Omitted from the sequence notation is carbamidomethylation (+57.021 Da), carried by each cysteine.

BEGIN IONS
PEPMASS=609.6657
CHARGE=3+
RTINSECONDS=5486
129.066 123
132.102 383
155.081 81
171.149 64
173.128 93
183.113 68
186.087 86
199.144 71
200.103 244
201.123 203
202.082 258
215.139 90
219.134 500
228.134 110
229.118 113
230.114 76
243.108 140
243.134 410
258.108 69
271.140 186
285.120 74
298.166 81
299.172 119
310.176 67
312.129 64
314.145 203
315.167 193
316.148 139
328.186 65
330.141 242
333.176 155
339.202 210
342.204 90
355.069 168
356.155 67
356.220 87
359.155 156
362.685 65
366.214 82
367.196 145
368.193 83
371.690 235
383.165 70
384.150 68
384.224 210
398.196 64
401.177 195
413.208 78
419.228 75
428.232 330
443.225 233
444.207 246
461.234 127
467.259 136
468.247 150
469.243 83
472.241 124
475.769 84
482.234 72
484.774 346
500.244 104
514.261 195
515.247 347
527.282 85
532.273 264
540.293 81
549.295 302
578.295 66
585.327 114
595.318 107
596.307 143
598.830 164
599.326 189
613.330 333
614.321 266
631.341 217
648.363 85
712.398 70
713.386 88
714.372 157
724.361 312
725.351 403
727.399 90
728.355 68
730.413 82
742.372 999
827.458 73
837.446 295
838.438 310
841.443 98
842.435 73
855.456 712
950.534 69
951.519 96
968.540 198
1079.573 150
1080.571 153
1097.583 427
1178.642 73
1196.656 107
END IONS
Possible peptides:
  QAAITQELLEVVAGANSL 99%
Theoretical neutral mass: 1825.9785 Da; Mass error: -1.8 ppm; Bond coverage: 14 of 17; From protein: ATP synthase gamma chain (atpG, P17253); Residues: 297-314; Measured neutral mass: 1825.975 Da
Ions assigned: 742.372 b7; 855.456 b8; 219.134 y2; 1097.583 b10; 243.134 EL internal; 725.351 b7-NH3; 132.102 y1; 515.247 y6-NH3; 613.330 b6; 724.361 b7-H2O; 837.446 b8-H2O; 532.273 y6; 202.082 NS internal; 444.207 y5-NH3; 200.103 b2; 330.141 GANS internal; 443.225 y5-H2O; 631.341 y7; 384.224 b4; 201.123 y2-H2O; 314.145 AGAN internal; 968.540 b9; 514.261 y6-H2O; 315.167 y3-H2O; 271.140 b3; 359.155 TQE internal; 333.176 y3; 1080.571 b10-H2O iso1; 468.247 b5-NH3; 1079.573 b10-H2O; 367.196 b4-NH3; 596.307 b6-NH3; 243.108 GAN internal; 316.148 y3-NH3; 467.259 b5-H2O; 461.234 y5; 472.241 ITQE internal; 129.066 AG internal; 299.172 VAGA internal; 229.118 EV internal; 228.134 VAG internal; 595.318 b6-H2O; 1196.656 b11; 841.443 y9-H2O; 951.519 b9-NH3; 342.204 LEV internal; 215.139 IT internal; 713.386 y8-NH3; 356.220 ELL internal; 186.087 AN internal; 730.413 y8; 366.214 b4-H2O; 230.114 TQ internal; 827.458 a8; 1178.642 b11-H2O; 199.144 VV internal; 712.398 y8-H2O; 258.108 QE internal; 950.534 b9-H2O; 310.176 EVV-H2O internal; 328.186 EVV internal; 171.149 VV-CO internal

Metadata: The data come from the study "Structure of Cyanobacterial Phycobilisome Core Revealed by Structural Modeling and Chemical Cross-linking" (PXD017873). In terms of species, the sample is from Synechocystis sp. PCC 6803 substr. GT-S. The sample: treatment: BS3 chemical cross-linking. Proteins were subjected to digestion with trypsin. The instrument in this experiment was Q Exactive HF.